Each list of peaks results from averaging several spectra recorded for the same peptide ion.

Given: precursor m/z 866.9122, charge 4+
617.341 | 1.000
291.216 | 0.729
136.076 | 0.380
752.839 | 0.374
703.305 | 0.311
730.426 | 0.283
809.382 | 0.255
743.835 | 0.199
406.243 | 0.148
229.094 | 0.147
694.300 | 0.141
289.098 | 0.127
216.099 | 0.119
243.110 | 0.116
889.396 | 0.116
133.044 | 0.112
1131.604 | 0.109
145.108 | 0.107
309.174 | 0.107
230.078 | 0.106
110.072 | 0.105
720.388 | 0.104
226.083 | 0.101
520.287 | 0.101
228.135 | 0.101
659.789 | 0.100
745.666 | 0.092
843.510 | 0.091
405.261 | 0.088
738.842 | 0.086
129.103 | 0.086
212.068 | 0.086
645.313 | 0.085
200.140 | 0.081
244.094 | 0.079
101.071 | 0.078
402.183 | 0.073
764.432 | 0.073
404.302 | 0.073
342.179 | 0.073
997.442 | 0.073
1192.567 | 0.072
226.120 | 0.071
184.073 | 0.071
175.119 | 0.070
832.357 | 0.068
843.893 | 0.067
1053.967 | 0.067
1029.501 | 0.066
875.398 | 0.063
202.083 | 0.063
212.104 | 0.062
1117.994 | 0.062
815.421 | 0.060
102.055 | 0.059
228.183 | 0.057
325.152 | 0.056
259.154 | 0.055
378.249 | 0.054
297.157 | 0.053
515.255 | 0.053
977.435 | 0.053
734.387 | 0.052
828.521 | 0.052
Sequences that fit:
* (itraq4)-LC(cam)ERPNDC(cam)ESVLC(cam)SQNQVC(cam)QILPNDK(itraq4), probability 0.99
Mods: an iTRAQ 4-plex tag on the N-terminus, carbamidomethylation on C2, carbamidomethylation on C8, carbamidomethylation on C13, carbamidomethylation on C19 and an iTRAQ 4-plex tag on K26; Calculated mass: 3463.6196 Da; Cleavages seen: 15 of 25; From protein: Rh5-interacting protein (RIPR, O97302); Protein positions: 673-698; Protein's organism: Plasmodium falciparum; Residues the ladder does not order: L1-D7, C8-E9, S14-N16, C19-Q20
Identified fragments: 101.071 [imm Q], 102.055 [imm E], 133.044 [imm C(cam)], 145.108 [cleaved tag], 200.140 [internal-QV-CO], 202.083 [internal-ND-CO], 212.104 [internal-PN], 216.099 [internal-SQ], 228.135 [internal-QV], 230.078 [internal-ND], 243.110 [internal-QN], 289.098 [internal-C(cam)Q], 291.216 [y1], 309.174 [y4++], 342.179 [internal-NQV], 402.183 [internal-C(cam)QI], 406.243 [y2], 515.255 [b7++], 520.287 [y3], 617.341 [y4], 659.789 [b9++], 694.300 [b10-H2O++], 703.305 [b10++], 730.426 [y5], 743.835 [b11-H2O++], 752.839 [b11++], 809.382 [b12++], 843.510 [y6], 889.396 [b13++], 1029.501 [b7], 1053.967 [b16++], 1117.994 [b17++], 1131.604 [y8]

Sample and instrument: Species: Plasmodium falciparum. Fragmentation technique: HCD.